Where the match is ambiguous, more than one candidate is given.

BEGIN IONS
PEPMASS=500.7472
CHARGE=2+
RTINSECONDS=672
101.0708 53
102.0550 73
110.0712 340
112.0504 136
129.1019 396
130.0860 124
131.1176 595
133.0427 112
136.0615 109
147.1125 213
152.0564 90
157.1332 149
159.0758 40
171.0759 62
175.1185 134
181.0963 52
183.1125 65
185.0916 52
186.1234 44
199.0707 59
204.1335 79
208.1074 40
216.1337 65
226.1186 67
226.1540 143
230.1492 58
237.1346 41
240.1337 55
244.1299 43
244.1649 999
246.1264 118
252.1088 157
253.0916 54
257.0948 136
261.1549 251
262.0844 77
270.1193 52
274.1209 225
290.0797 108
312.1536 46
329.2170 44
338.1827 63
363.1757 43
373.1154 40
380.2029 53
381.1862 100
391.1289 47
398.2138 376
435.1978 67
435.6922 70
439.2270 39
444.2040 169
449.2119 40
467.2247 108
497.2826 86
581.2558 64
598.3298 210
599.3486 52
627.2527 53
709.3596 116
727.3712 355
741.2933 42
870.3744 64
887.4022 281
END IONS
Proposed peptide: LC[+57.0215]ETVHNK (near certain, 99%)
Elemental formula: C41H69N13O14S; Calculated mass: 999.4808 Da; Source protein: Wings apart-like protein homolog (WAPL, Q7Z5K2); Residues: 775-782; Measured neutral mass: 999.480 Da
Matched peaks:
mz,ion
147.11,y1
261.15,y2
398.21,y3
497.28,y4
598.33,y5
727.37,y6
887.40,y7
444.20,y7++
274.12,b2
129.10,y1-H2O
130.09,y1-NH3
244.13,y2-NH3
380.20,y3-H2O
381.19,y3-NH3
709.36,y6-H2O
870.37,y7-NH3
435.20,y7-H2O++
435.69,y7-NH3++
246.13,a2
338.18,TVH internal
373.12,C[+57.0215]ET-H2O internal
391.13,C[+57.0215]ET internal
467.22,ETVH internal
102.06,immonium E
110.07,immonium H
133.04,immonium C(cam)

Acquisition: Sample organism: Homo sapiens. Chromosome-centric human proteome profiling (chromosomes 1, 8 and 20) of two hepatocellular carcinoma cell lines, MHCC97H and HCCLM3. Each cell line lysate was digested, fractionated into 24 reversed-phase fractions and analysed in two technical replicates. The fragments were produced by HCD.